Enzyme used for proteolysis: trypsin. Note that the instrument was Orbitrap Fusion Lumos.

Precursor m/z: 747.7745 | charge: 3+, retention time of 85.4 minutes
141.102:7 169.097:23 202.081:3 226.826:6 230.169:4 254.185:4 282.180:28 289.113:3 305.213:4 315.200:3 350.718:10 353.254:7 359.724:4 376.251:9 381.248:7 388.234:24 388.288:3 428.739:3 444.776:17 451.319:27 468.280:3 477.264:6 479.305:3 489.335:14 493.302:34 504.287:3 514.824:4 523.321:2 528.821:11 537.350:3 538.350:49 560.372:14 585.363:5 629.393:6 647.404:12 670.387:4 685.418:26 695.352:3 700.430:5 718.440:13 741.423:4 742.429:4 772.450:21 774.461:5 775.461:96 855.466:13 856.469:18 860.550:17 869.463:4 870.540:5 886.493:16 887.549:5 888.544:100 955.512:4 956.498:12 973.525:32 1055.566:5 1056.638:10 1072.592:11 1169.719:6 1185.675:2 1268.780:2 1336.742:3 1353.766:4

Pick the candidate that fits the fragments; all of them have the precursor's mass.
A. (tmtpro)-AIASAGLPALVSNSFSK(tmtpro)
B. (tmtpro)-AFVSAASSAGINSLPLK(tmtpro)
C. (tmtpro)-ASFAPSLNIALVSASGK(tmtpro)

A
b and y ions matched: 19 for A, 3 for B and 2 for C.

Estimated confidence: 99%
Assignments:
141.102  PA-CO internal
169.097  PA internal
202.081  SN internal
282.180  LPA internal
289.113  SNS internal
305.213  intact tag
376.251  b1
381.248  PALV internal
451.319  y1
468.280  PALVS internal
489.335  b2
538.350  y2
560.372  b3
629.393  b4-H2O
647.404  b4
685.418  y3
700.430  b5-H2O
718.440  b5
772.450  y4
775.461  b6
860.550  a7
869.463  y5-NH3
870.540  b7-H2O
886.493  y5
888.544  b7
955.512  y6-H2O
956.498  y6-NH3
973.525  y6
1055.566  y7-NH3
1056.638  b9
1072.592  y7
1169.719  b10
1185.675  y8
1268.780  b11
1336.742  y10-NH3
1353.766  y10